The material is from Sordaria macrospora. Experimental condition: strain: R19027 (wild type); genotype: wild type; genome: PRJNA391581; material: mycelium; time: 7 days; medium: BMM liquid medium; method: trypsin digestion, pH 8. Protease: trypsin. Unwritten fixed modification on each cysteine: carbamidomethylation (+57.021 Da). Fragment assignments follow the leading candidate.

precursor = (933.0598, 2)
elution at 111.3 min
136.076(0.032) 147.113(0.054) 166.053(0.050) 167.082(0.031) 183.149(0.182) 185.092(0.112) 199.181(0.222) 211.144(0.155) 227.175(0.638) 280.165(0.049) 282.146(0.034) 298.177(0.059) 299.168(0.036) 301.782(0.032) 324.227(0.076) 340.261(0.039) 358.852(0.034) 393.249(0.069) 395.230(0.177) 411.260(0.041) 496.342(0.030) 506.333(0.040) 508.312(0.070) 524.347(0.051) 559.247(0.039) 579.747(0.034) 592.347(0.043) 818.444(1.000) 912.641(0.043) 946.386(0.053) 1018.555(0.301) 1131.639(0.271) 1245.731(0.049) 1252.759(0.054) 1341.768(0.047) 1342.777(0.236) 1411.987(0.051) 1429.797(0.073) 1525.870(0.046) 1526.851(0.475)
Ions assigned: {"818.444": "y7", "227.175": "b2", "1018.555": "y9", "1131.639": "y10", "199.181": "a2", "183.149": "internal LP-CO", "395.230": "internal LPSP", "211.144": "internal LP", "185.092": "internal PS", "324.227": "internal LLP", "508.312": "internal PSPIL", "298.177": "internal LPS", "147.113": "y1", "524.347": "b5", "280.165": "internal LPS-H2O", "1341.768": "y12", "1525.870": "y14", "592.347": "y5", "411.260": "internal LLPS", "506.333": "b5-H2O", "340.261": "b3", "559.247": "internal PEFNA", "282.146": "internal PSP", "167.082": "internal PS-H2O"}
Plausible peptides: {"LLLPSPILSIPEFNALK": "very strong"}
Elemental formula: C90H149N19O23
Precursor error: -1.2 ppm
Bond coverage: 8 of 16
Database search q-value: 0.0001
Residues the ladder does not order: P4-S5, P6-I7, S9-I10, P11-E12, F13-L16